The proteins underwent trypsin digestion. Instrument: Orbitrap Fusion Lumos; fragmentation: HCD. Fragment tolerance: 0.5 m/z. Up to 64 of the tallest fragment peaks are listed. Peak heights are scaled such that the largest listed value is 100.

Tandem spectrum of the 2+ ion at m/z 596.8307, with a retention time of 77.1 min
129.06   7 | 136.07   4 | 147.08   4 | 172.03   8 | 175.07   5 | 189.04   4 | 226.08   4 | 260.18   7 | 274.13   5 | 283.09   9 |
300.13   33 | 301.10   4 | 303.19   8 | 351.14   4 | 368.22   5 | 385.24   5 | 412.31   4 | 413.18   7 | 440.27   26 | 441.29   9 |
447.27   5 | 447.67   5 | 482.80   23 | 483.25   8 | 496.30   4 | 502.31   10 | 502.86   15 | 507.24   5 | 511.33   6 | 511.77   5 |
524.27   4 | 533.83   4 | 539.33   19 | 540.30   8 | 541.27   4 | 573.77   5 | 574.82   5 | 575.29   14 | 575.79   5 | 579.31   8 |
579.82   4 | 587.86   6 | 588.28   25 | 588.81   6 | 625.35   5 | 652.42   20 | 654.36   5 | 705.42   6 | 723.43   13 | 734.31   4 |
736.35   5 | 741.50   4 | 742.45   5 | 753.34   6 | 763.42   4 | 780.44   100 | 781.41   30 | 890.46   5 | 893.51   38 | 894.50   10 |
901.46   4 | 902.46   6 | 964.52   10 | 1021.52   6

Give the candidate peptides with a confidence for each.
- TSTHLNVHKR	strong, 90%

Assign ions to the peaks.
172.03 is b2-NH3, 175.07 is y1, 189.04 is b2, 303.19 is y2, 440.27 is y3, 441.29 is y3 isotope, 502.86 is y8++, 539.33 is y4, 654.36 is b6, 736.35 is b7-NH3, 753.34 is b7, 890.46 is b8

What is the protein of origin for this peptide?
Zinc finger protein 333 (ZNF333, Q96JL9), residues 517 to 526.

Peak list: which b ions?
b2, b6, b7 and b8.

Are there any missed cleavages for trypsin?
The sequence shows 1: after K9.

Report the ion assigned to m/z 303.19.
Ion: y2. m/z: 303.19. Corresponds to the last 2 residues (KR), charge 1+.